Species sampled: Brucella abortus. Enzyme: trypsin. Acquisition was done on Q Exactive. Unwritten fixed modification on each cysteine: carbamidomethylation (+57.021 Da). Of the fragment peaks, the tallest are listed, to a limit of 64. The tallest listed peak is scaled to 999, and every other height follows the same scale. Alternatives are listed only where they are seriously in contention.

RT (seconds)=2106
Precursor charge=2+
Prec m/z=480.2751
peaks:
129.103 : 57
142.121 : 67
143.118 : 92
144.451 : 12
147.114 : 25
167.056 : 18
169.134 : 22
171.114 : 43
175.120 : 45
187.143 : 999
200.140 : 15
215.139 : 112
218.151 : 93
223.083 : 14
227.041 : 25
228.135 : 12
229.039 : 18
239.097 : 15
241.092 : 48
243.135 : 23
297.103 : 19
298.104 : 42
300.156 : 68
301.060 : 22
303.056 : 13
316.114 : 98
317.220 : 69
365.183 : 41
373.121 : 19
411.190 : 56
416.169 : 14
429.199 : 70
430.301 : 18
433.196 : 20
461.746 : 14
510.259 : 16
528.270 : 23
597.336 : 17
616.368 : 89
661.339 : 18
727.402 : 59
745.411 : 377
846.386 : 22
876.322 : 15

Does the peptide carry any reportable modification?
No modification to report.

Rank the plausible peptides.
TIEGELVAK [very strong, 99%]

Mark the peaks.
147.11: y(1), 218.15: y(2), 317.22: y(3), 430.30: y(4), 616.37: y(6), 745.41: y(7), 215.14: b(2), 129.10: y(1)-18, 200.14: y(2)-18, 727.40: y(7)-18, 187.14: a(2), 143.12: int(VA-28), 171.11: int(VA), 243.14: int(IE), 298.10: int(EGE-18), 300.16: int(IEG), 316.11: int(EGE), 429.20: int(IEGE)

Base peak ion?
Peak m/z 187.143 -> a(2): the first 2 residues (TI), charge 1+, minus CO.

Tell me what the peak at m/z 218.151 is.
The peak at m/z 218.151 is the ion y(2), which here means the last 2 residues (AK), charge 1+.

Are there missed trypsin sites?
None.

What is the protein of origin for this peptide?
DNA 3'-5' helicase (BruAb1_1408, Q57C96), residues 797 to 805.